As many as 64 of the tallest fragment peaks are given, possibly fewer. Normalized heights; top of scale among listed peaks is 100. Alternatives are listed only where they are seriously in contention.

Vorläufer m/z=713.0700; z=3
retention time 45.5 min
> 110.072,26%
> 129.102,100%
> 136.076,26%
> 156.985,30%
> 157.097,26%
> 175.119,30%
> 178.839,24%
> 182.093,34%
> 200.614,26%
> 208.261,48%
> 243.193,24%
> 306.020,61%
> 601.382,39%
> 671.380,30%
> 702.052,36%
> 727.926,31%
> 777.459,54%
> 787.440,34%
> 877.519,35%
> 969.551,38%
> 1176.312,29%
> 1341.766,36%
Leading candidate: QASPSIVIALAGNKADLANKR 90%
Formula: C92H161N29O29
Theoretical neutral mass: 2136.2015 Da
Precursor mass error: -6.2 ppm
Backbone bonds with an ion: 8 of 20
Source protein: Ras-related protein Rab-5B (RAB5B, P61020)
Position in protein: 121-141
Organism: Homo sapiens
Measured neutral mass: 2136.188 Da
Interpreted peaks: 175.119 y(1) | 601.382 y(5) | 787.440 y(7) | 1341.766 y(13) | 671.380 y(13)^2 | 727.926 y(14)^2 | 777.459 y(15)^2 | 877.519 y(17)^2 | 969.551 y(19)^2 | 182.093 b(2)-H2O

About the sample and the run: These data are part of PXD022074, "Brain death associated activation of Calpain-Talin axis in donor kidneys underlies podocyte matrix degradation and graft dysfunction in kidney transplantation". Species: Homo sapiens. Digested with trypsin. Run on Q Exactive HF.